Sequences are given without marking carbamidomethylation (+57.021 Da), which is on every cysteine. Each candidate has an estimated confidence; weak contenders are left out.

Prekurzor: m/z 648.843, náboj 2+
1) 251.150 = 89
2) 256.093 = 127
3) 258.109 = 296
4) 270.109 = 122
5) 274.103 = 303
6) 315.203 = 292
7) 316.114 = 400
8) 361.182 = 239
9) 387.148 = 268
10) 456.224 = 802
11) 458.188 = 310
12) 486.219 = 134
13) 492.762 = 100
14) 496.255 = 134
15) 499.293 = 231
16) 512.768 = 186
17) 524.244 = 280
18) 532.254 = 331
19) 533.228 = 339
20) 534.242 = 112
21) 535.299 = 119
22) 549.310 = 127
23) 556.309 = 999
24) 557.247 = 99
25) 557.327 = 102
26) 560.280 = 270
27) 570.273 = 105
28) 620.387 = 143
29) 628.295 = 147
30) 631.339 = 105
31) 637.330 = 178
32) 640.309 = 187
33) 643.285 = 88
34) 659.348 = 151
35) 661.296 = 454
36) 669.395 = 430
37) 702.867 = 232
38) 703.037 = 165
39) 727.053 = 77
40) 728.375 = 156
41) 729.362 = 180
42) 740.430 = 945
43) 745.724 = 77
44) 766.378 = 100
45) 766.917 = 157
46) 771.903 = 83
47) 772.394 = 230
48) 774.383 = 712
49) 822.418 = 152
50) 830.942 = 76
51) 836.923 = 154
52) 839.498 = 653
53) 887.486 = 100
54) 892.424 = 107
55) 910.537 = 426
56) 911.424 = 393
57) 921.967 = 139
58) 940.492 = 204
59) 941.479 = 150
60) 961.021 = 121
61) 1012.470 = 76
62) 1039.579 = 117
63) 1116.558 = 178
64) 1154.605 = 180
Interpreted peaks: 315.20: y3 +PAK; 499.29: y5 +PS; 556.31: y6 +G; 669.40: y7 +I; 740.43: y8 +A; 839.50: y9 +V; 910.54: y10 +A; 1039.58: y11 +E; 1154.61: y12 +D; 258.11: b3 +AAD; 387.15: b4 +E; 458.19: b5 +A; 628.30: b7 +VA; 316.11: internal ADE
Peptide call: AADEAVAIGPSPAK
Estimated confidence: very high, 99%
PTMs: none | Formula: C56H93N15O20 | Share of listed intensity explained: 38% | Bond coverage: 9 of 13 | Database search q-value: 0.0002 | From protein: Acetyl-CoA carboxylase, biotin carboxylase (accC, Q1DG58) | Neutral mass: 1295.671 Da | Order taken from the database: P10-S11, P12-K14

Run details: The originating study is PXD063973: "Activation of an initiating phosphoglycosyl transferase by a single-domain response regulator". The sample originates from Myxococcus xanthus DK 1622. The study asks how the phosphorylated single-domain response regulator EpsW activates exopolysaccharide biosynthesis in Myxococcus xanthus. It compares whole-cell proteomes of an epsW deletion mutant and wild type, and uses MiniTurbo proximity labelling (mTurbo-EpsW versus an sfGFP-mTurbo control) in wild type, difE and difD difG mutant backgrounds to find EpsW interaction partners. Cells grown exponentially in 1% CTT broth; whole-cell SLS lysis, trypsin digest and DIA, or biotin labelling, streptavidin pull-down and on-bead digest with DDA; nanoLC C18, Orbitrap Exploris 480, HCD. Sample details: strain: DK1622 background; material: cells. Digestion of the proteins employed trypsin. Instrument used: Orbitrap Exploris 480. Fragmentation used: HCD.